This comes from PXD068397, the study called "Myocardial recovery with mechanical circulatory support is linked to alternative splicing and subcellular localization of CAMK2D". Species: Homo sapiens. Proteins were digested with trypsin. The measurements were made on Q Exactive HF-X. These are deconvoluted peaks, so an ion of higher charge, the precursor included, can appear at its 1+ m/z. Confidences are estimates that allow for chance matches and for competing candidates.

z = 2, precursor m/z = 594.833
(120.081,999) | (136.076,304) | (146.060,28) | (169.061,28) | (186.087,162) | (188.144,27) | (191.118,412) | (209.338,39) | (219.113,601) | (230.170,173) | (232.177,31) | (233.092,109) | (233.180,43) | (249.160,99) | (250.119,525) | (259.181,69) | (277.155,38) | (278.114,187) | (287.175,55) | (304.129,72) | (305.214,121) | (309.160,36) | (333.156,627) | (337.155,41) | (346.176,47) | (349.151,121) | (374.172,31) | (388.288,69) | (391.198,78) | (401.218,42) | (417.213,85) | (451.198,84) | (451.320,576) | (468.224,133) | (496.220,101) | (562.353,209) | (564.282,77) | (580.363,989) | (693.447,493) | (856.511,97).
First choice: FANYIEK(+304.21) - 0.95
Modified residues: a TMTpro tag on K7
Chemical formula: C50[13C]7H86N10[15N]2O15
Calculated mass: 1187.6511 Da
Intensity explained: 85%
Taxon: Homo sapiens
Neutral mass: 1187.651 Da
Order taken from the database: F1-A2
Matched peaks:
imm. F	120.081
y2	580.363
b3	333.156
b2	219.113
y1	451.320
internal NY-CO	250.119
y3	693.447
a2	191.118
imm. Y	136.076
y2-H2O	562.353
internal NY	278.114
internal AN	186.087
a4	468.224
cleaved tag	305.214
internal ANY	349.151
b4	496.220
internal YI-CO	249.160
y4	856.511
internal NYI	391.198
internal YI	277.155